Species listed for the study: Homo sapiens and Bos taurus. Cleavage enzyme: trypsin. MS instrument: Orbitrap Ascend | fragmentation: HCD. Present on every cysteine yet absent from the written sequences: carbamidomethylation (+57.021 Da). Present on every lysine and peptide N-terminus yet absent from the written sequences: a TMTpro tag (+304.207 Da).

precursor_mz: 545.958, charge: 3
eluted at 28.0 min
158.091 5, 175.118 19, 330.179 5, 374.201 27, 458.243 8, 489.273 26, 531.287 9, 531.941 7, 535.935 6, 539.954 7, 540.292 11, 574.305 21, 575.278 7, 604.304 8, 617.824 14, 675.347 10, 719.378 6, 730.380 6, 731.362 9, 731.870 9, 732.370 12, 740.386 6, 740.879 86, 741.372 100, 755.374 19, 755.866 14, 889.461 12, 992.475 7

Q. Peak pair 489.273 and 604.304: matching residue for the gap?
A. The two peaks differ by 115.031; this matches aspartate (D), residue mass 115.027.

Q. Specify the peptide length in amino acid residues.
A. It contains 12 residues.

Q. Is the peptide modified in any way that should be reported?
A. Negative.

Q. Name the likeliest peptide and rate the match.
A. {"NRGDLTADSVQR": "high"}

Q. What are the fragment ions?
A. 158.091 (y1-NH3), 175.118 (y1), 374.201 (b4^2+), 489.273 (y4), 539.954 (precursor-H2O^3+), 540.292 (precursor-NH3^3+), 574.305 (b8^2+), 604.304 (y5), 617.824 (b9^2+), 675.347 (y6), 730.380 (b4-NH3), 889.461 (y8)

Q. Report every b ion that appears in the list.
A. b4, b8 and b9.